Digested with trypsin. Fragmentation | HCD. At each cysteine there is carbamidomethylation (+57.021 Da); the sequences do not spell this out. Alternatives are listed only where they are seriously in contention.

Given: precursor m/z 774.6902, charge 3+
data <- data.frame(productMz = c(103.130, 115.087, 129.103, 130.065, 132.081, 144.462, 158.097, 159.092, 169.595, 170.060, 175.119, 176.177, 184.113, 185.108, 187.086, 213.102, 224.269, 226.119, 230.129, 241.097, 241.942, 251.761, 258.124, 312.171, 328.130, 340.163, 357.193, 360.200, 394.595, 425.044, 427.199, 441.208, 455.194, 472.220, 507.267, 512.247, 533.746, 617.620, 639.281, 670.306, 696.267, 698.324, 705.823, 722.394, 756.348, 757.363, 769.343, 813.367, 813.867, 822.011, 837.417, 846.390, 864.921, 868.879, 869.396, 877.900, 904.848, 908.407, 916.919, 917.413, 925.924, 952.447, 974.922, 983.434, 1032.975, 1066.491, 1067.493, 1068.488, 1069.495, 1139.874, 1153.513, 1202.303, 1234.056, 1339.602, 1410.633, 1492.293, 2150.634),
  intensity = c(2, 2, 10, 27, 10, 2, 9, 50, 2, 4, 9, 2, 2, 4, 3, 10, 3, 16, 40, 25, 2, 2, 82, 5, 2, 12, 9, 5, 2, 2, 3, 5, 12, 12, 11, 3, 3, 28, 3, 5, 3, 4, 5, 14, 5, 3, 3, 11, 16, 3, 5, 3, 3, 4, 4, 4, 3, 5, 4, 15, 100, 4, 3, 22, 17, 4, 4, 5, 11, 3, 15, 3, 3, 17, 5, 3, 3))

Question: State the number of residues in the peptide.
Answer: Residue count: 20.

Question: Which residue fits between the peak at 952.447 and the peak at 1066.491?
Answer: The residue matching the gap of 114.044 is asparagine (N), residue mass 114.043.

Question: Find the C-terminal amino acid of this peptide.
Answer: That is arginine (R).

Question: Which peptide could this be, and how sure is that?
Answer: WAVDPQNTAWSNDDSKFGQR, probability 99%

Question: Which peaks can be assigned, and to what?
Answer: 159.092: imm W, 175.119: y1, 226.119: int PQ, 230.129: a2, 258.124: b2, 340.163: int PQN, 357.193: b3, 360.200: y3, 441.208: int PQNT, 472.220: b4, 507.267: y4, 512.247: int PQNTA, 533.746: y9^2, 670.306: y11^2, 698.324: int PQNTAW, 705.823: y12^2, 722.394: y6, 756.348: y13^2, 813.367: y14^2, 813.867: y14^2 iso1, 837.417: y7, 868.879: y15-NH3^2, 908.407: b16^2, 916.919: y16-H2O^2, 917.413: y16-NH3^2, 925.924: y16^2, 952.447: y8, 974.922: y17-NH3^2, 983.434: y17^2, 1032.975: y18^2, 1066.491: y9, 1067.493: y9 iso1, 1068.488: y19^2, 1153.513: y10, 1339.602: y11, 1410.633: y12

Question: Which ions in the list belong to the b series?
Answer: b2, b3, b4 and b16.

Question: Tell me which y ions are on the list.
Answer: y1, y3, y4, y6, y7, y8, y9, y10, y11, y12, y13, y14, y16, y17, y18 and y19.

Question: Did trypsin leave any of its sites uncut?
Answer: The number of missed sites is 1: after K16.